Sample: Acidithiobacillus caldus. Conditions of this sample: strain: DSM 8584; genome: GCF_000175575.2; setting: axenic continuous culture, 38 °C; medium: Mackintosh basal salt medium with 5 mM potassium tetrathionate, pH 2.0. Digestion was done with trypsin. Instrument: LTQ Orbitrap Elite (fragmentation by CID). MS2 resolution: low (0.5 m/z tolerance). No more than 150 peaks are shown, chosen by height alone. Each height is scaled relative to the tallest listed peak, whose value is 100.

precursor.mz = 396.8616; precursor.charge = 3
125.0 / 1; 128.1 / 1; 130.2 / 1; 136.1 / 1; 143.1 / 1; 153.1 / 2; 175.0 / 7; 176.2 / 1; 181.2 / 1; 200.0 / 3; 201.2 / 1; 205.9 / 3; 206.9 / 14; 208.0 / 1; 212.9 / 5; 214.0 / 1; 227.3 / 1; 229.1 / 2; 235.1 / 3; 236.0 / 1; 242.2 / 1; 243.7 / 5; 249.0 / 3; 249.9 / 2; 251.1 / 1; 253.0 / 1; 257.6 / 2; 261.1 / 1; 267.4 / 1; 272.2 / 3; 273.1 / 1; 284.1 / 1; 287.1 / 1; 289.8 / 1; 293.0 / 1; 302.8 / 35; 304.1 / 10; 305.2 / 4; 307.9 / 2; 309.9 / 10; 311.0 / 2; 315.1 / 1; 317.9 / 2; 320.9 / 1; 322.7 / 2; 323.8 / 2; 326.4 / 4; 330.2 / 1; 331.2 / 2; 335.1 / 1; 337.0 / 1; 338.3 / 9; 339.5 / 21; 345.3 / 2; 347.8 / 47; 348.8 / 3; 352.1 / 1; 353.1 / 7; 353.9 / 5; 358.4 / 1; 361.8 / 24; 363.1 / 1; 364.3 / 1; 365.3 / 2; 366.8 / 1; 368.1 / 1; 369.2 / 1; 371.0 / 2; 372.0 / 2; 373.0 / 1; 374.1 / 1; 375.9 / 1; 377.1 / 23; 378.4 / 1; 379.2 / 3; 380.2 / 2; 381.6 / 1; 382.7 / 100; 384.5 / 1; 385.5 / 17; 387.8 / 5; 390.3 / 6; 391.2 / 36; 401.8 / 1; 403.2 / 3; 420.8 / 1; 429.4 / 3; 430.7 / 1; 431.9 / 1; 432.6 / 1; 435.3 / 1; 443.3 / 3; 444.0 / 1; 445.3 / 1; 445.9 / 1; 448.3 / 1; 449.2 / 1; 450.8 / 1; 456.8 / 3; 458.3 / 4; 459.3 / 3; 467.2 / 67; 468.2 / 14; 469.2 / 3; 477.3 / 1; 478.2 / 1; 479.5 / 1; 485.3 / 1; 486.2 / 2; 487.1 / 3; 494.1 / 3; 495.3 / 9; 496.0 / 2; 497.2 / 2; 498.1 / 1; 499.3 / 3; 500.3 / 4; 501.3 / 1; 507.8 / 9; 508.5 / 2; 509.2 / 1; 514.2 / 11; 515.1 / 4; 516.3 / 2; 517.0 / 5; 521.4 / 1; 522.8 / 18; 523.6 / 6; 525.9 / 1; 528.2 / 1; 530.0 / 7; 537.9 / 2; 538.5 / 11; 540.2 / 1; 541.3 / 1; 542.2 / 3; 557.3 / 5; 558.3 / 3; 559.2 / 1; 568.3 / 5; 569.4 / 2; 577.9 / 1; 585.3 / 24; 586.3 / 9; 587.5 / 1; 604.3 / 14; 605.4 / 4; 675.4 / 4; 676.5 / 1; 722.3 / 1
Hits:
#1 (carb)-RWQAHYER (prob. 0.85)
Bonds covered: 6 of 7 | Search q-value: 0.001 | Precursor neutral mass: 1187.563 Da | Order not shown by the fragments: W2-Q3
Explained peaks:
y1	175.0
b1	200.0
y4 2+	302.8
y2	304.1
y5 2+	338.3
b5 2+	361.8
y3	467.2
y3 isotope	468.2
y7 2+	495.3
b3-NH3	497.2
b7 2+	507.8
b3	514.2
b3 isotope	515.1
b4	585.3
b4 isotope	586.3
y4	604.3
y4 isotope	605.4
y5	675.4
y5 isotope	676.5